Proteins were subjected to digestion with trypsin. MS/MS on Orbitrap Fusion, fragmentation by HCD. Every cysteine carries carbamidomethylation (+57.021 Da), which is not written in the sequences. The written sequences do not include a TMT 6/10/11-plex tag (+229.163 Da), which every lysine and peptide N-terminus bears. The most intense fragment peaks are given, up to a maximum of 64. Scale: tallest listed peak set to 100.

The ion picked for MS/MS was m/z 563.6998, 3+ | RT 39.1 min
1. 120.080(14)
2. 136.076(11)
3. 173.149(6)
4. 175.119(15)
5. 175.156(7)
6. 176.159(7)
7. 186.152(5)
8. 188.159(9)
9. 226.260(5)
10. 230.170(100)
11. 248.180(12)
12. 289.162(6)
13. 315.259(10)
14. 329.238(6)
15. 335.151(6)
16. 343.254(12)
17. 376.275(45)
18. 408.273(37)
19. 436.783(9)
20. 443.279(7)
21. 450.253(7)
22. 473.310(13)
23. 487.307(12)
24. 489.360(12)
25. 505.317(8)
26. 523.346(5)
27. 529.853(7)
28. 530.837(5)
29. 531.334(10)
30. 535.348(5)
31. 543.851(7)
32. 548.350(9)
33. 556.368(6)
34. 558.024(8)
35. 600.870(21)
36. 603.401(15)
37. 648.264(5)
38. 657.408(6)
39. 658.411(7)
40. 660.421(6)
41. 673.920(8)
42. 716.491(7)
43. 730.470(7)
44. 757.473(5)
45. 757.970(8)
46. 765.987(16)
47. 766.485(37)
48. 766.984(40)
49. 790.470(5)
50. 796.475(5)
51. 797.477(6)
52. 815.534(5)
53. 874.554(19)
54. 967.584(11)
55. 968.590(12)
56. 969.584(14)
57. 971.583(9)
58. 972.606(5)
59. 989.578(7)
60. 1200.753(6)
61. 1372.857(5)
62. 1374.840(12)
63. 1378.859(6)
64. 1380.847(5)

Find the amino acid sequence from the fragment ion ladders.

Taking the precursor at m/z 563.6998 with its charge of 3+, we get a neutral mass of 1688.078 Da.

y ladder as read from the C-terminus, with water plus a proton (19.018) as the base:
y1 376.275: +357.257 = K(+229.16)
y2 489.360: +113.085 = L/I
y3 603.401: +114.041 = N
y4 716.491: +113.090 = L/I
y6 874.554: +158.063 = a gap consistent with A + S, or G + T
y7 989.578: +115.024 = a gap consistent with D
Delta mass, final y ion to intact peptide (MH+): 699.51 = a gap consistent with K(+229.16) + L/I, after taking off the terminal +229.16

We read the b series from the N-terminus, starting from a proton (1.007):
b1 343.254: +342.247 = L/I with the terminal +229.16
b3 815.534: +472.280 = a gap consistent with D + K(+229.16)

Between the cleavages of b 343.254 and y 989.578, by the precursor mass: 357.26 = K(+229.16)

What the steps support is LK(115.024 Da)(158.063 Da)LNLK; they leave the rest open. L stands for leucine or isoleucine, which have the same mass.

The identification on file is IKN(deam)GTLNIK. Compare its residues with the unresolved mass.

Gap 115.024 -> N(deam) (115.027)
Gap 158.063 -> GT (158.069)
Whole peptide: calculated 1688.080 Da, measured 1688.078.

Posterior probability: 99%
Annotated peaks: cleaved tag (230.170), a1 (315.259), b1 (343.254), y1 (376.275), b3++ (408.273), b4++ (436.783), b5++ (487.307), y2 (489.360), b6++ (543.851), precursor-NH3+++ (558.024), b7++ (600.870), y3 (603.401), b8++ (657.408), y8++ (673.920), y4 (716.491), b3 (815.534), y6 (874.554), y7-H2O (971.583), y7 (989.578)